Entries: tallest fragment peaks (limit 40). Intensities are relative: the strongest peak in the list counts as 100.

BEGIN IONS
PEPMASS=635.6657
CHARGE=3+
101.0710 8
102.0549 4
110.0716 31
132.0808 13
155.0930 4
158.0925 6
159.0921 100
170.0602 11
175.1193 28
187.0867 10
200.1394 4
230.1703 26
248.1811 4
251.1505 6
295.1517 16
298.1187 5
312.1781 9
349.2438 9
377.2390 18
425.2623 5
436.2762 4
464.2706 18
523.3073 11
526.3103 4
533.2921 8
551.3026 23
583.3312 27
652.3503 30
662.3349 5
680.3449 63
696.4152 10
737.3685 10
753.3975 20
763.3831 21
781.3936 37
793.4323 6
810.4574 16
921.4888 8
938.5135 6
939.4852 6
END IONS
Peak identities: 175.1193 y1, 312.1781 y2, 425.2623 y3, 526.3103 y4, 583.3312 y5, 696.4152 y6, 810.4574 y7, 938.5135 y8, 377.2390 b1, 464.2706 b2, 551.3026 b3, 680.3449 b4, 781.3936 b5, 158.0925 y1-NH3, 295.1517 y2-NH3, 793.4323 y7-NH3, 921.4888 y8-NH3, 533.2921 b3-H2O, 662.3349 b4-H2O, 763.3831 b5-H2O, 349.2438 a1, 436.2762 a2, 523.3073 a3, 652.3503 a4, 753.3975 a5, 251.1505 internal-LH, 101.0710 Imm-Q, 102.0549 Imm-E, 110.0716 Imm-H, 159.0921 Imm-W, 230.1703 intact tag
Possible sequences: {"(+229.16)-FSSETWQNLGTLHR": "99%"}
Mods: a TMT 6/10/11-plex tag on the N-terminus | Elemental formula: C82[13C]4H130N23[15N]O25 | Calculated monoisotopic mass: 1903.9743 Da | Mass error: +0.5 ppm | Matched intensity: 90% | Cleavages seen: 13 of 13 | Protein: Putative protein-lysine deacylase ABHD14B (ABHD14B, Q96IU4) | Position in protein: 43-56 | Residues whose order the peaks leave open: none

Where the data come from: Species: Homo sapiens. Sample conditions: material: secretome (cell culture supernatant). Peptides were produced with trypsin as the protease. The data come from Q Exactive.